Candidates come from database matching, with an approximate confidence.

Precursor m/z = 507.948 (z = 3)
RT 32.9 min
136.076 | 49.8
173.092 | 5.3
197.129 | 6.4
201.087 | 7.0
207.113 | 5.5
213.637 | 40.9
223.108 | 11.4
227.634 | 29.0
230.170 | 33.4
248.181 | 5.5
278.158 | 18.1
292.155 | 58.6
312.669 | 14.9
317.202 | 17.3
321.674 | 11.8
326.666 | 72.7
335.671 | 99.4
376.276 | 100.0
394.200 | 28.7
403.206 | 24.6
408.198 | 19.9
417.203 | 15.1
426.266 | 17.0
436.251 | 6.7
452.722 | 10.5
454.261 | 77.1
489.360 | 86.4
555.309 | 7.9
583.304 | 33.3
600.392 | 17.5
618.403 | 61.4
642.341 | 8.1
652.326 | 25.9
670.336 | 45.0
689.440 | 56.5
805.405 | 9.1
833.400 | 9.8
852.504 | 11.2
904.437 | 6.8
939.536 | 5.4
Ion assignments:
immonium Y: 136.076
int. AE-CO: 173.092
int. AE: 201.087
b2++: 227.634
tag ion: 230.170
b3++: 292.155
b1: 317.202
b4-H2O++: 326.666
b4++: 335.671
y1: 376.276
b5-H2O++: 408.198
b5++: 417.203
a2: 426.266
b2-H2O: 436.251
b6++: 452.722
b2: 454.261
y2: 489.360
a3: 555.309
b3: 583.304
y3-H2O: 600.392
y3: 618.403
a4: 642.341
b4-H2O: 652.326
b4: 670.336
y4: 689.440
a5: 805.405
b5: 833.400
y5: 852.504
b6: 904.437
y6: 939.536
Peptide call: [TMT6plex]-SHESYAELK[TMT6plex] (near certain)
PTMs: a TMT 6/10/11-plex tag on the N-terminus and a TMT 6/10/11-plex tag on K9 | Elemental formula: C62[13C]8H110N14[15N]2O21 | Cleavages seen: 8 of 8 | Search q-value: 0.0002 | Measured neutral mass: 1520.822 Da | Order not shown by the fragments: none

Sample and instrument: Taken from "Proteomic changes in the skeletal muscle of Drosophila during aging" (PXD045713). Taxonomy: Drosophila melanogaster. The sample: run type: fraction series; strain: w1118; material: thorax (skeletal muscle), male; mixed conditions: age 1 week and 8 weeks; fraction: 9. Peptides were produced with trypsin as the protease. Precursors were fragmented using HCD; instrument: Orbitrap Fusion.